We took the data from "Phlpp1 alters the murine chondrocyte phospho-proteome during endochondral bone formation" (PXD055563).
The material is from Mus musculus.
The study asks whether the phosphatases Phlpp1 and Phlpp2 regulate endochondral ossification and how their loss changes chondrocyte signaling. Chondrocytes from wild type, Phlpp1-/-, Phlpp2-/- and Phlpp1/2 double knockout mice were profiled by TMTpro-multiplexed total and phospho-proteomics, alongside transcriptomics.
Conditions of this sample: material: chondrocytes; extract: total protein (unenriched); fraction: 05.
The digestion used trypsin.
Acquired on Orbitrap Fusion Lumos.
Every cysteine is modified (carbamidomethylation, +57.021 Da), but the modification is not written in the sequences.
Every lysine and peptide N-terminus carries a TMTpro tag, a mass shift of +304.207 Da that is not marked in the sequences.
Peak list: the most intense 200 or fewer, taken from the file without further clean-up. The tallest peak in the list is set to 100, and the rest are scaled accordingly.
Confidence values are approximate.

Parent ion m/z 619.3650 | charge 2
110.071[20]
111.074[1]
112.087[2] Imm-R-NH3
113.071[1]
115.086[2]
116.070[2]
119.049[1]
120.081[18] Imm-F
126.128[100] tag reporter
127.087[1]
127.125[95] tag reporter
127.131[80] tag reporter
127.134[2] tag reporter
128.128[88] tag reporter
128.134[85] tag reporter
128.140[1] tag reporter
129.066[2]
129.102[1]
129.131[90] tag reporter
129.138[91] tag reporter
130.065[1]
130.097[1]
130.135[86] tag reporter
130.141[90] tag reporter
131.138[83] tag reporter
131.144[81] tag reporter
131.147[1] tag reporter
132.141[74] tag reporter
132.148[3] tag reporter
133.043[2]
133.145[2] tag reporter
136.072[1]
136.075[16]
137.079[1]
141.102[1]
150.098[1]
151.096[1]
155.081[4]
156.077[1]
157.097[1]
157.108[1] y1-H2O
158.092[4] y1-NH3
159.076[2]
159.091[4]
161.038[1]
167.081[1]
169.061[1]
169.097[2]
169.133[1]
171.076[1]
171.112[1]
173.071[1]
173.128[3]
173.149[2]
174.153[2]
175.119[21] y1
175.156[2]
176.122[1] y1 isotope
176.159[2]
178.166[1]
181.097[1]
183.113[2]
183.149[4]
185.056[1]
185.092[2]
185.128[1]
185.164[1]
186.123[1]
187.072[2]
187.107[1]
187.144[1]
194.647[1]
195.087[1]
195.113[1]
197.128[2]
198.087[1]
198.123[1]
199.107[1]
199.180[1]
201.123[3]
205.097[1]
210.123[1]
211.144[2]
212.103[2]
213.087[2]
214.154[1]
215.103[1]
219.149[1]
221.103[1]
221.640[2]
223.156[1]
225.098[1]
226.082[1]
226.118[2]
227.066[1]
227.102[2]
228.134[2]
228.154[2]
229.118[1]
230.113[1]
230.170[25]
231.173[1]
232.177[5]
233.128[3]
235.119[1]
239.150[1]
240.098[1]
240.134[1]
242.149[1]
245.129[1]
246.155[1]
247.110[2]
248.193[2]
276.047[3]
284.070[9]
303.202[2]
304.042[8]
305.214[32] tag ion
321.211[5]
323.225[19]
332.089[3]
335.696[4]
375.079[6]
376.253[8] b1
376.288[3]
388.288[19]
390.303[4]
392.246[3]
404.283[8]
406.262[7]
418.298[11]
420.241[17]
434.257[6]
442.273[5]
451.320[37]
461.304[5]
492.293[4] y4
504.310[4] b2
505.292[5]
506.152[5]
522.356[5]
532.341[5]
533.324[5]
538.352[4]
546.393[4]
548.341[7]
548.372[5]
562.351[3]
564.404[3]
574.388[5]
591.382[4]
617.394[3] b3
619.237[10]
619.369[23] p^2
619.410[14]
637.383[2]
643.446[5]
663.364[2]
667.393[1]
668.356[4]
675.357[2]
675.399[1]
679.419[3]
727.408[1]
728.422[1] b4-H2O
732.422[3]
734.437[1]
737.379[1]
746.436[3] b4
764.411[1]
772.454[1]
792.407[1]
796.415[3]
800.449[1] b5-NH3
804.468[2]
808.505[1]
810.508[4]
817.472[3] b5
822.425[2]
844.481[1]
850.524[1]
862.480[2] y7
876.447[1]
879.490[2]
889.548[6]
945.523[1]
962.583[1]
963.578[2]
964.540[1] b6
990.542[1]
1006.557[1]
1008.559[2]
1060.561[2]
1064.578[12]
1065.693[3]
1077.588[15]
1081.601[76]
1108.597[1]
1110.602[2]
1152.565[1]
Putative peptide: AQIEAFVR - probable, 90%
Modifications: only the fixed ones
Elemental formula: C50[13C]7H93N13[15N]2O15
Theoretical neutral mass: 1236.7151 Da
Precursor mass error: +0.3 ppm
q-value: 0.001
Stretches of unproven order: none
Apparently also in the isolation window: ELQGFIAR (2+), giving y2 246.155, b3 675.399, b4 732.422, y7 804.468, b5 879.490